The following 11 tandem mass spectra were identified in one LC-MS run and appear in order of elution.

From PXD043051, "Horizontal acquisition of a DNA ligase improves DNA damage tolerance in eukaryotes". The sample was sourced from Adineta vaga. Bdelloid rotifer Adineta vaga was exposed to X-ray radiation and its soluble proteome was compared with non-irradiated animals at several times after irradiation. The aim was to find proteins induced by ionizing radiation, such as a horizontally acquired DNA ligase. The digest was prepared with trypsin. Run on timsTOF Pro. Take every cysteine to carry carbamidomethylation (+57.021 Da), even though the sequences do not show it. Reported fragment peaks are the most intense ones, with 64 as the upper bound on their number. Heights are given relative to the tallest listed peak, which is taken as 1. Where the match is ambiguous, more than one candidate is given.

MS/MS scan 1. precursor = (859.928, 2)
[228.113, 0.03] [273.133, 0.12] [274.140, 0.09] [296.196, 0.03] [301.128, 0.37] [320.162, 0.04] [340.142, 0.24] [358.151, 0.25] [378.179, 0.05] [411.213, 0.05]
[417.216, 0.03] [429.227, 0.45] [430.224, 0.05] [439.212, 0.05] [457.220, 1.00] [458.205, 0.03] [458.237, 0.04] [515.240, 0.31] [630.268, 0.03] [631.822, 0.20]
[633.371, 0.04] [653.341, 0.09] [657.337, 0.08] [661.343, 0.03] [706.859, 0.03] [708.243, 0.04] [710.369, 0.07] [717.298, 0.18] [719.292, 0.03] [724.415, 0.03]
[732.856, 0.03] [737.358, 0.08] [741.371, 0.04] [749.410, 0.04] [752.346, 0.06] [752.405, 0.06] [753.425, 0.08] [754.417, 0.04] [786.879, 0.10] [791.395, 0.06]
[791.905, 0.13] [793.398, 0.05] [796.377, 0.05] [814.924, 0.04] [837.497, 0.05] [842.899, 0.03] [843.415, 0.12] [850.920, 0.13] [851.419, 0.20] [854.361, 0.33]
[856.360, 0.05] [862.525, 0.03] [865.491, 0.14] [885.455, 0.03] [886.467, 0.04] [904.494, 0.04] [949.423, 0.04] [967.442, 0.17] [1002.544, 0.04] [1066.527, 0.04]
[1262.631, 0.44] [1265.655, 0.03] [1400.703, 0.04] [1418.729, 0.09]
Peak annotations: 378.179 [y3 +CAK] | 515.240 [y4 +H] | 630.268 [y5 +D] | 717.298 [y6 +S] | 854.361 [y7 +H] | 967.442 [y8 +L] | 1066.527 [y9 +V] | 1262.631 [y11 +PV] | 631.822 [y11++] | 1418.729 [y13 +GV] | 791.395 [y14++ +Y] | 301.128 [b2 +HY] | 358.151 [b3 +G] | 457.220 [b4 +V] | 653.341 [b6 +PV] | 752.405 [b7 +V] | 865.491 [b8 +L] | 1002.544 [b9 +H] | 786.879 [b14++] | 949.423 [y8-H2O] | 1400.703 [y13-H2O] | 340.142 [b3-H2O] | 439.212 [b4-H2O] | 273.133 [a2] | 429.227 [a4] | 724.415 [a7] | 837.497 [a8] | 850.920 [prec-H2O++] | 851.419 [prec-NH3++] | 296.196 [VPV internal] | 320.162 [YGV internal] | 417.216 [YGVP internal] | 633.371 [PVVLHS internal]
Best match: HYGVPVVLHSDHCAK
Confidence: almost certain
Residues whose order the peaks leave open: P5-V6, C13-A14

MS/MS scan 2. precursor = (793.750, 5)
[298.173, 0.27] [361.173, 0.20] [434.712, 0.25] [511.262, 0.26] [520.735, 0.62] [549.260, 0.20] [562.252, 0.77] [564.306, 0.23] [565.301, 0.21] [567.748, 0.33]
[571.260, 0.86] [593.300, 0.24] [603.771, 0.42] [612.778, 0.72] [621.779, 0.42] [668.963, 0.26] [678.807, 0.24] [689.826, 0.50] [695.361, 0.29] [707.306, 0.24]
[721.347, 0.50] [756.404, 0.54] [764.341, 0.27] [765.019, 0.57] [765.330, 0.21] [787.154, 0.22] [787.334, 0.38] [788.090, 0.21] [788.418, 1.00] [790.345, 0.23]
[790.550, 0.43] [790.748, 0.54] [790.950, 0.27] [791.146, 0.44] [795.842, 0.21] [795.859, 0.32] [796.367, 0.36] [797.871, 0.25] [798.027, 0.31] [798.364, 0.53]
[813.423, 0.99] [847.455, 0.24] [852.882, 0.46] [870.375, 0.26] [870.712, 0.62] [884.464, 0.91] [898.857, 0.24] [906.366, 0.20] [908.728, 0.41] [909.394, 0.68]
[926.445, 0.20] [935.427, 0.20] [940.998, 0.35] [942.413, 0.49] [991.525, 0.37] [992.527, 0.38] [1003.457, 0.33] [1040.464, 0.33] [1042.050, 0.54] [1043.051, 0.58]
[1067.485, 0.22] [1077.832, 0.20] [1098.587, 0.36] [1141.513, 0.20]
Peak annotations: 756.404 [y6] | 813.423 [y7 +G] | 884.464 [y8 +A] | 511.262 [y9++ +H] | 689.826 [y12++ +NNE] | 795.859 [y14++ +PD] | 852.882 [y15++ +N] | 668.963 [y17+++ +HY] | 764.341 [y21+++] | 798.027 [y22+++ +T] | 870.375 [y24+++ +GC] | 721.347 [b6] | 361.173 [b6++] | 434.712 [b7++ +F] | 1040.464 [b9 +GD] | 520.735 [b9++] | 1141.513 [b10 +T] | 571.260 [b10++] | 621.779 [b11++ +T] | 678.807 [b12++ +N] | 707.306 [b13++ +G] | 787.334 [b14++ +C] | 562.252 [b10-H2O++] | 612.778 [b11-H2O++] | 790.345 [prec-NH3^5] | 790.550 [prec-NH3^5 isotope] | 790.748 [prec-NH3^5 2nd isotope] | 790.950 [prec-NH3^5 3rd isotope] | 796.367 [y14++ isotope] | 798.364 [y22+++ isotope] | 870.712 [y24+++ isotope]
Best match: GFHIHEFGDTTNGCTSAGAHYNPDNNEHAGPQDQLR
Confidence: highly likely
Residues whose order the peaks leave open: G1-E6, G8-D9, S16-A19, H20-Y21, P23-D24, N25-E27, P31-R36

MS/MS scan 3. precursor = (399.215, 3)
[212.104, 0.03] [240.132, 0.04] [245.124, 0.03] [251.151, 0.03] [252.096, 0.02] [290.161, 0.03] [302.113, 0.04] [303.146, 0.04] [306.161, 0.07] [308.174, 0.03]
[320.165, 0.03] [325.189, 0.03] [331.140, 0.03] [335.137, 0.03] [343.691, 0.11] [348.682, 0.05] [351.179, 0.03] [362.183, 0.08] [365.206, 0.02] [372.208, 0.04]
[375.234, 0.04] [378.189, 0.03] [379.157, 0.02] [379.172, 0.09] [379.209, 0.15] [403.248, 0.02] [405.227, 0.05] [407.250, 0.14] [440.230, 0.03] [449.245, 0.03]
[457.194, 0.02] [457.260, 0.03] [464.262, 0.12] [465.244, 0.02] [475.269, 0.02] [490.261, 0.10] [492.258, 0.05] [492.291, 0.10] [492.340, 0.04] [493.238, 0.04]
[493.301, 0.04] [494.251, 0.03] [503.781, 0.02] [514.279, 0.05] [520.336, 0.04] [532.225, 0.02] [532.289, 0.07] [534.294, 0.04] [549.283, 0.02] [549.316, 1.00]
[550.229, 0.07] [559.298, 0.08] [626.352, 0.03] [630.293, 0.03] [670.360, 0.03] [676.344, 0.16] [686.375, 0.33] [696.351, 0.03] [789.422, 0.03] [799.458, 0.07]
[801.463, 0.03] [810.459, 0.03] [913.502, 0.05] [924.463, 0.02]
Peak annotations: 379.209 [y3 +FGR] | 492.291 [y4 +L] | 549.316 [y5 +G] | 686.375 [y6 +H] | 343.691 [y6++] | 799.458 [y7 +L] | 913.502 [y8 +N] | 457.260 [y8++] | 534.294 [y10++ +GP] | 362.183 [y3-NH3] | 475.269 [y4-NH3] | 532.289 [y5-NH3] | 379.172 [b4-H2O] | 492.258 [b5-H2O] | 493.238 [b5-NH3] | 212.104 [PN internal] | 251.151 [LH internal] | 308.174 [LHG internal] | 325.189 [PNL internal]
Best match: QGPNLHGLFGR
Confidence: almost certain
Residues whose order the peaks leave open: G2-P3, F9-R11

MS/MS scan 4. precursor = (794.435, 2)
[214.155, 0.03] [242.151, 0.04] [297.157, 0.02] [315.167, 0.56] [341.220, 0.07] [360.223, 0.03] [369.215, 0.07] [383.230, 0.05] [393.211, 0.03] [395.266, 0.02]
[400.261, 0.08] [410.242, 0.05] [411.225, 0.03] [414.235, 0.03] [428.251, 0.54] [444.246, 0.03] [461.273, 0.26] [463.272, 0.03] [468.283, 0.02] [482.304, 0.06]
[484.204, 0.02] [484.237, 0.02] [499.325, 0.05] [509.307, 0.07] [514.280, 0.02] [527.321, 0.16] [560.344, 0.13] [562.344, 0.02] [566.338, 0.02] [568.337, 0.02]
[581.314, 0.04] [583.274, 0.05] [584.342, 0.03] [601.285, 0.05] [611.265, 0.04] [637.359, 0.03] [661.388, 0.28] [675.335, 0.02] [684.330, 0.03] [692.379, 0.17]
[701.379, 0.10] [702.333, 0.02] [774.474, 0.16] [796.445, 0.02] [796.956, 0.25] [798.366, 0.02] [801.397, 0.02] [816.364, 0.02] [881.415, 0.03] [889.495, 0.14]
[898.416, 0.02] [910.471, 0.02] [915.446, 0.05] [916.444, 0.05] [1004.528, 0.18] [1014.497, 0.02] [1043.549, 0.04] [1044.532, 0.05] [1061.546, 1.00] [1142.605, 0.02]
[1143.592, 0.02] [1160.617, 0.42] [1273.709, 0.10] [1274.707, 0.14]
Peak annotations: 360.223 [y3 +NVK] | 461.273 [y4 +T] | 560.344 [y5 +V] | 661.388 [y6 +T] | 774.474 [y7 +L] | 889.495 [y8 +D] | 1004.528 [y9 +D] | 1061.546 [y10 +G] | 1160.617 [y11 +V] | 1273.709 [y12 +L] | 637.359 [y12++] | 701.379 [y13++ +Q] | 315.167 [b3 +SVQ] | 428.251 [b4 +L] | 527.321 [b5 +V] | 584.342 [b6 +G] | 444.246 [y4-NH3] | 1043.549 [y10-H2O] | 1044.532 [y10-NH3] | 1142.605 [y11-H2O] | 1143.592 [y11-NH3] | 692.379 [y13-H2O++] | 297.157 [b3-H2O] | 410.242 [b4-H2O] | 411.225 [b4-NH3] | 509.307 [b5-H2O] | 566.338 [b6-H2O] | 499.325 [a5] | 214.155 [QL-CO internal] | 242.151 [QL internal] | 341.220 [VQL internal] | 414.235 [VTNV internal] | 1274.707 [y12 isotope]
Best match: SVQLVGDDLTVTNVK
Confidence: almost certain
Residues whose order the peaks leave open: S1-V2, N13-K15

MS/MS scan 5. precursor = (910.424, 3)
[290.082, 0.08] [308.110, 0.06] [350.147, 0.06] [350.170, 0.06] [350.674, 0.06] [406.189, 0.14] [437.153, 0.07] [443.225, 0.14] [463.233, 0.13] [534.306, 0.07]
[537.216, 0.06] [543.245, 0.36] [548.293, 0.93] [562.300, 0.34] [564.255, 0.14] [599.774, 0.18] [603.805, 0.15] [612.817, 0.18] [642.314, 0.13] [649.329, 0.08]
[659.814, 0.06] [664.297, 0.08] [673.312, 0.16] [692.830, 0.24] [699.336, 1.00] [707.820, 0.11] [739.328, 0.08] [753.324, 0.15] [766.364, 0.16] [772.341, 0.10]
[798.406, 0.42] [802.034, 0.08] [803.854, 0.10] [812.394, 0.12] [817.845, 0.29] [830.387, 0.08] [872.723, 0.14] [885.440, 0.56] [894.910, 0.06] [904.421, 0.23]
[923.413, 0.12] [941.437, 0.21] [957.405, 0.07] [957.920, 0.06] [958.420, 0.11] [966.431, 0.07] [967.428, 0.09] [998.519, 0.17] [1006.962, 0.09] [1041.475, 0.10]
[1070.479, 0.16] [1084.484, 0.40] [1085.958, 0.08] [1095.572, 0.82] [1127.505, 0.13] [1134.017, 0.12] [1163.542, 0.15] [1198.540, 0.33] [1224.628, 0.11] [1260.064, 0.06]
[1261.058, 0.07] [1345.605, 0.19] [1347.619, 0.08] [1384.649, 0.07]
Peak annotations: 406.189 [y3 +ACR] | 543.245 [y4 +H] | 642.314 [y5 +V] | 699.336 [y6 +G] | 350.170 [y6++] | 798.406 [y7 +V] | 885.440 [y8 +S] | 443.225 [y8++] | 998.519 [y9 +L] | 1095.572 [y10 +P] | 548.293 [y10++] | 1224.628 [y11 +E] | 612.817 [y11++] | 1384.649 [y12 +C] | 692.830 [y12++] | 766.364 [y13++ +F] | 830.387 [y15++ +GA] | 894.910 [y16++ +E] | 1084.484 [y19++ +SYE] | 1134.017 [y20++ +V] | 802.034 [y21+++ +H] | 1260.064 [y22++ +D] | 872.723 [y23+++ +P] | 463.233 [b4] | 562.300 [b5 +V] | 649.329 [b6 +S] | 812.394 [b7 +Y] | 941.437 [b8 +E] | 1070.479 [b9 +E] | 1127.505 [b10 +G] | 564.255 [b10++] | 1198.540 [b11 +A] | 599.774 [b11++] | 1345.605 [b12 +F] | 673.312 [b12++] | 753.324 [b13++ +C] | 817.845 [b14++ +E] | 966.431 [b17++ +PLS] | 603.805 [y11-H2O++] | 664.297 [b12-H2O++] | 1006.962 [b18-H2O++] | 534.306 [a5] | 904.421 [prec-H2O+++] | 290.082 [CE internal] | 308.110 [FC internal] | 350.147 [PDH internal] | 437.153 [FCE internal]
Best match: LPDHVSYEEGAFCEPLSVGVHACR
Confidence: almost certain
Residues whose order the peaks leave open: A22-R24

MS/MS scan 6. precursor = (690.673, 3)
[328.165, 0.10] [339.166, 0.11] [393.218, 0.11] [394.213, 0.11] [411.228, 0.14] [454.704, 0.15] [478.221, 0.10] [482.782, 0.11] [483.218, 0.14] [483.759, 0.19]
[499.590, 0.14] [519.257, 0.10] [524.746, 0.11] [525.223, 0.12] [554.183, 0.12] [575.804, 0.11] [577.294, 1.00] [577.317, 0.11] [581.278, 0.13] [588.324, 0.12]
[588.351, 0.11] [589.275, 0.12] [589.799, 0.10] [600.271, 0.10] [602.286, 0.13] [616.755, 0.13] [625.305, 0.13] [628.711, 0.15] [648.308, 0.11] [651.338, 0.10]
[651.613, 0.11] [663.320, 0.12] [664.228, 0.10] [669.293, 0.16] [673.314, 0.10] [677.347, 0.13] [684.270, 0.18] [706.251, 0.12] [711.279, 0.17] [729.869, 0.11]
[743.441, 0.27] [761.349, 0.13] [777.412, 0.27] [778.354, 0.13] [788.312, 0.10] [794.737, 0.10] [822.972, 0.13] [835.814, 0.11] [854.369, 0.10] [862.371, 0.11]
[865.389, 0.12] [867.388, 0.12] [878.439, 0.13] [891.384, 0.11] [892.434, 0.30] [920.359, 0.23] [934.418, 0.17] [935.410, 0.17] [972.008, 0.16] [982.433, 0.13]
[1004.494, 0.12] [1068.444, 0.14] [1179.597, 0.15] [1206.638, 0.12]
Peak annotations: 577.294 [y5] | 777.412 [y7 +SL] | 892.434 [y8 +D] | 519.257 [b4] | 778.354 [b6 +CV] | 865.389 [b7 +S] | 589.799 [b10++ +SIL] | 934.418 [b8-H2O] | 524.746 [b9-NH3++]
Best match: FKENCVSSILDSLIDSSR
Confidence: highly likely
Residues whose order the peaks leave open: F1-N4, C5-V6, S8-L10, S12-L13, I14-R18

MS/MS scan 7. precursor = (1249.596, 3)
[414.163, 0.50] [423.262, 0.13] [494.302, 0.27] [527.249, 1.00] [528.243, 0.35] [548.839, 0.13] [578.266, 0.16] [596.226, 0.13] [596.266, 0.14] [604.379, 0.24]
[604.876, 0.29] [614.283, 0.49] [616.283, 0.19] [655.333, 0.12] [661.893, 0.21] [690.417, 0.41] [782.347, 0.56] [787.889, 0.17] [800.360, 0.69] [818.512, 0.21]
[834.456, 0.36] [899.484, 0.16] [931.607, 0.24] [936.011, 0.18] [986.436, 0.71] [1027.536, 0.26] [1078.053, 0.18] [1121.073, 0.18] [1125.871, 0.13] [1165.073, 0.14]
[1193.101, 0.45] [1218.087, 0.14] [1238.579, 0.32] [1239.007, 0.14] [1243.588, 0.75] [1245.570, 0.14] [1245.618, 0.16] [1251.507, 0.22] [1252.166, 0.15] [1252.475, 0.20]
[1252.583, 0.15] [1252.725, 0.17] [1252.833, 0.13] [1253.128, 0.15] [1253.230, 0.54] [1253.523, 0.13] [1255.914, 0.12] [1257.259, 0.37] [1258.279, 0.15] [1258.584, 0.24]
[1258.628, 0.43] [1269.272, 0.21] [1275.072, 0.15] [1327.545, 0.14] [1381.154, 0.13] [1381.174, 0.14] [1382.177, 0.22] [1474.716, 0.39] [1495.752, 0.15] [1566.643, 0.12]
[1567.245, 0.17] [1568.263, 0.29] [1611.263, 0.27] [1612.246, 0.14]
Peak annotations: 423.262 [y3 +IYK] | 494.302 [y4 +A] | 690.417 [y6 +PV] | 818.512 [y7 +K] | 931.607 [y8 +L] | 604.379 [y10++ +IY] | 661.893 [y11++ +D] | 834.456 [y15++] | 1243.588 [y24++] | 604.876 [y10++ isotope]
Best match: SPNELSWWNFDGSSTGQADGSNSDIYLKPVAIYK
Confidence: highly likely
Residues whose order the peaks leave open: S1-F10, D11-D19, G20-S23, I25-Y26, P29-V30, I32-K34

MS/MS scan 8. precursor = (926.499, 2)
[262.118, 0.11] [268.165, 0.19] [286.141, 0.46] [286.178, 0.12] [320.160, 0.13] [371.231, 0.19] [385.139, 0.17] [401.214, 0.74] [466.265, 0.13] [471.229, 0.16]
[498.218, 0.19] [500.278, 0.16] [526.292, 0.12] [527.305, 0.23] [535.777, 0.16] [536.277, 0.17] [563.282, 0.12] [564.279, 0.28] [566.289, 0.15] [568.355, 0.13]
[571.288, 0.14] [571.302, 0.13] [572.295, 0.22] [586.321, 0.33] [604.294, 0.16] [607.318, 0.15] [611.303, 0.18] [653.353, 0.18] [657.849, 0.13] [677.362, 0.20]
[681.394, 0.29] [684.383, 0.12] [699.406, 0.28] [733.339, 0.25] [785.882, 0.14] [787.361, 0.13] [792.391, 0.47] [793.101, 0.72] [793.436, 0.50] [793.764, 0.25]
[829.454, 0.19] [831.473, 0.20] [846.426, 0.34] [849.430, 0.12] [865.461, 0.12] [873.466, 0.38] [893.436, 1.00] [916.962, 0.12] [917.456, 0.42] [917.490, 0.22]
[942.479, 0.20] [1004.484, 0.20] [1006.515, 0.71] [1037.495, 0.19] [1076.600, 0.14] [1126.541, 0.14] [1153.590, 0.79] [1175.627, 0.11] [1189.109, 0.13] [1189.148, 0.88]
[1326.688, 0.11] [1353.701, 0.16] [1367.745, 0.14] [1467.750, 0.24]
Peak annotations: 401.214 [y3 +PER] | 564.279 [y4 +Y] | 677.362 [y5 +L] | 792.391 [y6 +D] | 893.436 [y7 +T] | 1006.515 [y8 +L] | 1153.590 [y9 +F] | 1353.701 [y11 +SL] | 1467.750 [y12 +N] | 286.178 [b3 +ATL] | 586.321 [b6 +VNS] | 699.406 [b7 +L] | 1175.627 [b11] | 268.165 [b3-H2O] | 681.394 [b7-H2O] | 829.454 [b8-NH3] | 917.490 [prec-H2O++]
Best match: ATLVNSLFLTDLYPER
Confidence: almost certain
Residues whose order the peaks leave open: A1-L3, P14-R16
Further peaks fit a co-eluting peptide: AELEKEELQAALEDAESALEQEEAK/3 at m/z 925.11, with 604.294 [y5] | 733.339 [y6] | 846.426 [y7] | 917.456 [y8] | 942.479 [b8] | 1004.484 [y9]

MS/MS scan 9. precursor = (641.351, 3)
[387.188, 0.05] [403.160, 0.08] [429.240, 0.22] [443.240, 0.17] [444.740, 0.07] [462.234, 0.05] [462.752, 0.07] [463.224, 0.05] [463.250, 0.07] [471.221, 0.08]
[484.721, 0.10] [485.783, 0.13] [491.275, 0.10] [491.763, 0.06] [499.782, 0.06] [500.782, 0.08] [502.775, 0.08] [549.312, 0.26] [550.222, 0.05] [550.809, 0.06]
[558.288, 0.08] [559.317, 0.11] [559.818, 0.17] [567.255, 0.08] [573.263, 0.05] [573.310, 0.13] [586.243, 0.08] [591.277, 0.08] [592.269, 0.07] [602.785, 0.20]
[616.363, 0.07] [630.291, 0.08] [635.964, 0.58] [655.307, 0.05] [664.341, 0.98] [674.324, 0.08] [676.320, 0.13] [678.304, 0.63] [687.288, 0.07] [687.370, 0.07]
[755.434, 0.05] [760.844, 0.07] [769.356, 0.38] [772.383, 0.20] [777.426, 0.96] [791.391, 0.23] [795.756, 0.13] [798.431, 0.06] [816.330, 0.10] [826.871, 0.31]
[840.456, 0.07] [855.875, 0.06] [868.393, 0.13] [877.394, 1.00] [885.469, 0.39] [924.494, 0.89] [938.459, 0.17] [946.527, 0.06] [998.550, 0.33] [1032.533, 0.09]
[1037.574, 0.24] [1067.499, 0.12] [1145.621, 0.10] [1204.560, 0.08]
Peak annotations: 549.312 [y4] | 664.341 [y5 +D] | 777.426 [y6 +I] | 924.494 [y7 +F] | 462.752 [y7++] | 1037.574 [y8 +L] | 558.288 [b5] | 772.383 [b7 +DV] | 885.469 [b8 +L] | 443.240 [b8++] | 998.550 [b9 +L] | 499.782 [b9++] | 1145.621 [b10 +F] | 573.310 [b10++] | 687.370 [b12++ +ID] | 616.363 [y10-H2O++] | 655.307 [b6-H2O] | 463.250 [y7++ isotope]
Best match: DKEGKDVLLFIDNIFR
Confidence: highly likely
Residues whose order the peaks leave open: D1-K5, D6-V7, N13-R16

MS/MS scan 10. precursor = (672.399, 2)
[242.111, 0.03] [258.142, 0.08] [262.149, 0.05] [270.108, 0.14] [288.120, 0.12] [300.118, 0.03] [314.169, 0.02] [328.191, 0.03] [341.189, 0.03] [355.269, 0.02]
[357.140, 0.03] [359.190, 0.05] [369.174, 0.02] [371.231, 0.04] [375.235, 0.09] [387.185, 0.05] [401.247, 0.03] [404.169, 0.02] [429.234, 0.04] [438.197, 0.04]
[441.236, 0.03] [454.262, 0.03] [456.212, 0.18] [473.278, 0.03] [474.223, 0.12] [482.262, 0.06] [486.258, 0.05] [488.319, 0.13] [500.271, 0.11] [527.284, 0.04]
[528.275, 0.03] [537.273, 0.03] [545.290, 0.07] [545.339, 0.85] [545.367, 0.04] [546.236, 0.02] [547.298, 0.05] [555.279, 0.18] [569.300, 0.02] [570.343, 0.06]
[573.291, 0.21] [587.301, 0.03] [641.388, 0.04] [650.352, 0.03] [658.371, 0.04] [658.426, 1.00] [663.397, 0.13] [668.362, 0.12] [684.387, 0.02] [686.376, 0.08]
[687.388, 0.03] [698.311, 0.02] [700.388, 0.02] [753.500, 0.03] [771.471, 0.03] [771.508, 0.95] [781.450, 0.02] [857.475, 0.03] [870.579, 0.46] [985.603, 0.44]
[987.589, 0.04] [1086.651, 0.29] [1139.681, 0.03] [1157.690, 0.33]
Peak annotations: 262.149 [y2 +SR] | 375.235 [y3 +L] | 488.319 [y4 +L] | 545.339 [y5 +G] | 658.426 [y6 +I] | 771.508 [y7 +L] | 870.579 [y8 +V] | 985.603 [y9 +D] | 1086.651 [y10 +T] | 1157.690 [y11 +A] | 258.142 [b3 +SVA] | 359.190 [b4 +T] | 474.223 [b5 +D] | 573.291 [b6 +V] | 686.376 [b7 +L] | 641.388 [y6-NH3] | 753.500 [y7-H2O] | 1139.681 [y11-H2O] | 570.343 [y11-H2O++] | 456.212 [b5-H2O] | 555.279 [b6-H2O] | 668.362 [b7-H2O] | 781.450 [b8-H2O] | 545.290 [a6] | 663.397 [prec-H2O++] | 270.108 [ATD-H2O internal] | 288.120 [ATD internal] | 371.231 [GLLS internal] | 387.185 [VATD internal] | 429.234 [TDVL internal]
Best match: SVATDVLIGLLSR
Confidence: almost certain
Residues whose order the peaks leave open: S1-V2, S12-R13

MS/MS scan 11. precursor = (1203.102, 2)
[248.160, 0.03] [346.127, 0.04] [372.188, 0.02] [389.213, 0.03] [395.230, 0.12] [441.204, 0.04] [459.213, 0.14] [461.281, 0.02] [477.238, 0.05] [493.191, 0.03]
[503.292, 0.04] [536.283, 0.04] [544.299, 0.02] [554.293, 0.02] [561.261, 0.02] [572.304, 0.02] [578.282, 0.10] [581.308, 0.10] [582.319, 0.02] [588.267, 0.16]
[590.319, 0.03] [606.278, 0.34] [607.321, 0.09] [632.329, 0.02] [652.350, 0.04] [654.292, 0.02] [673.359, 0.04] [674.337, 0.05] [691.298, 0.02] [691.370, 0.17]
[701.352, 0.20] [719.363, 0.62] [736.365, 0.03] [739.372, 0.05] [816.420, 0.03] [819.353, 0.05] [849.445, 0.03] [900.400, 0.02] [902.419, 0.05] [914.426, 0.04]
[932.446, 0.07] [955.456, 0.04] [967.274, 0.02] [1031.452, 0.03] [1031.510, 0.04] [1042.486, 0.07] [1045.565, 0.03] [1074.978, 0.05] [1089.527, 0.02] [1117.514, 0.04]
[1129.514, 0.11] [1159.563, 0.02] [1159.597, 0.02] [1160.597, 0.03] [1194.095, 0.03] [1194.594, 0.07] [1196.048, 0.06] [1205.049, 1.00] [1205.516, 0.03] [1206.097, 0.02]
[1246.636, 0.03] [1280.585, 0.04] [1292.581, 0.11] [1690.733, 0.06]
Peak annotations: 389.213 [y4] | 536.283 [y5 +F] | 607.321 [y6 +A] | 736.365 [y7 +E] | 849.445 [y8 +L] | 1045.565 [y10 +PV] | 1159.597 [y11 +N] | 1246.636 [y12 +S] | 691.298 [b6] | 819.353 [b7 +Q] | 932.446 [b8 +I] | 1031.510 [b9 +V] | 1159.563 [b10 +Q] | 372.188 [y4-NH3] | 914.426 [b8-H2O] | 1194.095 [prec-H2O++] | 1194.594 [prec-NH3++]
Best match: TMTLEDQIVQSNPVLEAFGNAK
Confidence: highly likely
Residues whose order the peaks leave open: T1-D6, P13-V14, G19-K22